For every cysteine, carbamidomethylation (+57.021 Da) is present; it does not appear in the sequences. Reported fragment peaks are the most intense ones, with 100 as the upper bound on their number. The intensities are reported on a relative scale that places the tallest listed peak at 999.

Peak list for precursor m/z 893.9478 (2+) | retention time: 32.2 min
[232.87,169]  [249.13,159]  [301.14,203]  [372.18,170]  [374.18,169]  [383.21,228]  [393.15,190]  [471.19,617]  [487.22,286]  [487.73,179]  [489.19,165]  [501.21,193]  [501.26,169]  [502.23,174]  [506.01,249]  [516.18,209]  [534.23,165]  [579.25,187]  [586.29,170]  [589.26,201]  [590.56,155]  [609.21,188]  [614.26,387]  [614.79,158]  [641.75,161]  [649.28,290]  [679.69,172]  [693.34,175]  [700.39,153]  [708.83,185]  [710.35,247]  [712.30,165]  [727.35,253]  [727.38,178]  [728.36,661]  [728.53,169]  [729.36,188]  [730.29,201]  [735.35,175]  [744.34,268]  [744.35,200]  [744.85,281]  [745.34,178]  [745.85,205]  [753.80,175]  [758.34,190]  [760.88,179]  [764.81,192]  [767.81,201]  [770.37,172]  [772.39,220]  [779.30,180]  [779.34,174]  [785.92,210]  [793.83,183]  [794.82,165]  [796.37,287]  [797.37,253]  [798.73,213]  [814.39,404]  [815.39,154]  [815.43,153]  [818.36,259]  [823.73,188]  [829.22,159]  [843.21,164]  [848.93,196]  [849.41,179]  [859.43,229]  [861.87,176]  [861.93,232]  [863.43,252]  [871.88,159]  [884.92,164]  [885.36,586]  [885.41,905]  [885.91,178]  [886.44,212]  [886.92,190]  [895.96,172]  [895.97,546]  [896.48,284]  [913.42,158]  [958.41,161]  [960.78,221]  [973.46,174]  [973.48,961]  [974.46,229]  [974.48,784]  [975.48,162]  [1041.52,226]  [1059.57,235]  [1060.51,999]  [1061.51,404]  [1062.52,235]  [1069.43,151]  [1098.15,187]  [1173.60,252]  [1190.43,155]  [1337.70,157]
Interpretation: WLAENISPQVAQQM(ox)R (0.95)
Modified residues: oxidation on M14 | Monoisotopic mass: 1785.8832 Da | Precursor mass error: -1.2 ppm | Explained intensity: 29% | Bonds covered: 7 of 14 | Measured neutral mass: 1785.881 Da | Stretches of unproven order: W1-L2, E4-N5, P8-V10, A11-Q12, Q13-R15
Fragment ions:
y8 2+	487.22
a5	586.29
b5	614.26
y5	649.28
y12 2+	708.83
b6-NH3	710.35
b6	727.35
y13 2+	744.34
b7-H2O	796.37
b7	814.39
b7 M+1	815.39
y7-NH3	859.43
parent-H2O 2+	885.41
y8	973.48
y8 M+1	974.46
y9	1060.51
y9 M+1	1061.51
y10	1173.60
b12	1337.70

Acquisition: The sample was prepared from Euglena gracilis. Conditions of this sample: strain: NIES-48; material: cells; treatment: anaerobic (sealed, dark, no shaking, 2 days); medium: nitrogen-free modified Cramer-Myers medium pH 3.5; extract: K-epsilon-GG ubiquitin remnant peptide enrichment; method: timsTOF HT, 60 min gradient, DDA. Protease: trypsin. Fragment tolerance: 0.5 m/z.